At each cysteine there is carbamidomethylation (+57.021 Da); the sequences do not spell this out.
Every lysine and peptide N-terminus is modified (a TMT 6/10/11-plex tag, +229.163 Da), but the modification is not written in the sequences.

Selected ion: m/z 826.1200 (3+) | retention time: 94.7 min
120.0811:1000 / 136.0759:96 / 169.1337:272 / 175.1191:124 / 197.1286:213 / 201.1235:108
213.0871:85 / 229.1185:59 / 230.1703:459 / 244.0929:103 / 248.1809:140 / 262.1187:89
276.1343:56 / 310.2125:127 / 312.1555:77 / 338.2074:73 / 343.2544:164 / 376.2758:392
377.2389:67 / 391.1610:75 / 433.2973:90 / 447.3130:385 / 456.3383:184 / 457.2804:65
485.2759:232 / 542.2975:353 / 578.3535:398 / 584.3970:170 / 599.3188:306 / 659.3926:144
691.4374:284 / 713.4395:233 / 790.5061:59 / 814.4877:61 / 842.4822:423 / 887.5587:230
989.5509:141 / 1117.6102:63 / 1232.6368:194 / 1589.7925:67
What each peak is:
376.2758  y(1)
447.3130  y(2)
578.3535  y(3)
691.4374  y(4)
790.5061  y(5)
887.5587  y(6)
343.2544  b(1)
456.3383  b(2)
584.3970  b(3)
713.4395  b(4)
842.4822  b(5)
989.5509  b(6)
1117.6102  b(7)
1232.6368  b(8)
1589.7925  b(11)
814.4877  a(5)
169.1337  int. PV-CO
197.1286  int. PV
201.1235  int. DL-CO
213.0871  int. DP
229.1185  int. DL
244.0929  int. QD
276.1343  int. FQ
310.2125  int. PVL
312.1555  int. DPV
391.1610  int. FQD
120.0811  immonium F
230.1703  whole tag
Match: LIQEEFQDLEDPVLMAK 0.99
Elemental formula: C106[13C]8H184N22[15N]2O34S | Precursor error: +1.8 ppm | Explained intensity: 77% | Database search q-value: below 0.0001 | Observed mass: 2475.338 Da | Order not fixed by the main ion series: L9-D11

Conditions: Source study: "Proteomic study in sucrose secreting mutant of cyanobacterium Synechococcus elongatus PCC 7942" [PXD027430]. The sample was obtained from Synechococcus elongatus PCC 7942 = FACHB-805. The sample: strain: PCC 7942. The peptides result from digestion with trypsin. MS/MS acquired on Q Exactive HF.